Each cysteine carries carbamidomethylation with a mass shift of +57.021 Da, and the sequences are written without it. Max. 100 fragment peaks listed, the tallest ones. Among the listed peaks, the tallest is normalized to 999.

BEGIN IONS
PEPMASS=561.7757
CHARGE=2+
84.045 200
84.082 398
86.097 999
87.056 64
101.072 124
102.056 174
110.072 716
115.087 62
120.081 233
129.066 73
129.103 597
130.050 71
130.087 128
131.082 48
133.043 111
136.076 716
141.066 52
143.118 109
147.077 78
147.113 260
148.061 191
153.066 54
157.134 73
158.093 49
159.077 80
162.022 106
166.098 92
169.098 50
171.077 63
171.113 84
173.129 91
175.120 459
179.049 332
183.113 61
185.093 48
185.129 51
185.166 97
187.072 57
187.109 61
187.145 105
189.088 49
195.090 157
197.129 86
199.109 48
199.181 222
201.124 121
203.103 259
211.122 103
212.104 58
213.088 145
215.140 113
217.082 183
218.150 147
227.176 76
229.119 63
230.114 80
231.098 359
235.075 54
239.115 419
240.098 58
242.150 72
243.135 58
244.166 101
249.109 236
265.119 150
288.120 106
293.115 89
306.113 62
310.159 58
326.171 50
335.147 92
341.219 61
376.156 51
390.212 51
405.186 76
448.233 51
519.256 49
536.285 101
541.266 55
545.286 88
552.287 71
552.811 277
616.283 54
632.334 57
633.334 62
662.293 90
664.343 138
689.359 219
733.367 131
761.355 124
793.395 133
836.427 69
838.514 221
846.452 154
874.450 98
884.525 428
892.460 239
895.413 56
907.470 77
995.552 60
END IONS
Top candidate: TEVEQFVDR
Match confidence: very strong, 99%
Elemental formula: C48H75N13O18
Calculated mass: 1121.5353 Da
Mass error: +1.4 ppm
Share of listed intensity explained: 19%
Organism: Sordaria macrospora
Residues the ladder does not order: T1-E2, F6-D8
Ion assignments: 84.045 = E-H2O immonium; 101.072 = Q immonium; 102.056 = E immonium; 120.081 = F immonium; 158.093 = y1-NH3; 175.120 = y1; 203.103 = a2; 213.088 = b2-H2O; 231.098 = b2; 519.256 = y4-NH3; 536.285 = y4; 664.343 = y5; 793.395 = y6; 874.450 = y7-H2O; 892.460 = y7

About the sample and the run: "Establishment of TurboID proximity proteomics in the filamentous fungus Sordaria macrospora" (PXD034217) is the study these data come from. Species sampled: Sordaria macrospora. Conditions of this sample: material: mycelium; medium: Sordaria Westergaard's medium with 50 nM biotin and 40 mg/L arginine; time: 4 days growth; treatment: biotin boost 10 µM, 30 min; extract: biotin affinity purification (Strep-Tactin). The proteins had been digested by trypsin. Instrument used: Q Exactive HF. Fragment m/z values are singly charged equivalents where a charge could be assigned, and as recorded otherwise.